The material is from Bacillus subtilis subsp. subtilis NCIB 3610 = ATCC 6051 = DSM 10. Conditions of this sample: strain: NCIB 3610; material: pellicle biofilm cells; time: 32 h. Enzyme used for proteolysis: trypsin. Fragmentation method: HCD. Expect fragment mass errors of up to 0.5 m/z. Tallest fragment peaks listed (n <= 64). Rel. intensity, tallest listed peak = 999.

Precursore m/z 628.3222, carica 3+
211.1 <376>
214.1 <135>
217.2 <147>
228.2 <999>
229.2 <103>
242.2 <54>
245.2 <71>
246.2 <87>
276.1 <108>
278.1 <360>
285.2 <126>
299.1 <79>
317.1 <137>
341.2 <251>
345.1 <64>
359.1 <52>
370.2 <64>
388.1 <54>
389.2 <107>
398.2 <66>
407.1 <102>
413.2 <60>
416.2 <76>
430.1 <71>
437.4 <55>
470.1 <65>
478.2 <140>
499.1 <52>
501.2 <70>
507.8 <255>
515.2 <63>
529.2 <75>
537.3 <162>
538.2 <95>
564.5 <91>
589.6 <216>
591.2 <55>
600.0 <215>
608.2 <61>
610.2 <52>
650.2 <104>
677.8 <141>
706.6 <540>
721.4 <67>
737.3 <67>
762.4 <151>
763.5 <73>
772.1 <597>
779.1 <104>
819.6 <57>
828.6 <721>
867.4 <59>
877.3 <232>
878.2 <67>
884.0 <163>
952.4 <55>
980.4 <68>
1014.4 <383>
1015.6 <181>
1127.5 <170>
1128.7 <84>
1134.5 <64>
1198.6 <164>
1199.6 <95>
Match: VQLMGGVALHDGNIAEMK
Chance of being right: 99%
Runners-up: none in contention
Modifications: none
Molecular formula: C80H135N23O25S2
Calculated mass: 1881.9441 Da
Bonds covered: 12 of 17
Taxon: Bacillus subtilis
Residues the ladder does not order: V1-Q2, G6-V7, G12-I14, M17-K18
Identified fragments: 278.1 y2+, 407.1 y3+, 478.2 y4+, 762.4 y7+, 877.3 y8+, 1014.4 y9+, 507.8 y9++, 1127.5 y10+, 564.5 y10++, 1198.6 y11+, 600.0 y11++, 677.8 y13++, 706.6 y14++, 772.1 y15++, 828.6 y16++, 228.2 b2+, 341.2 b3+, 529.2 b5+, 389.2 y3-H2O+, 211.1 b2-NH3+, 763.5 y7+ 13C, 878.2 y8+ 13C, 1015.6 y9+ 13C, 1199.6 y11+ 13C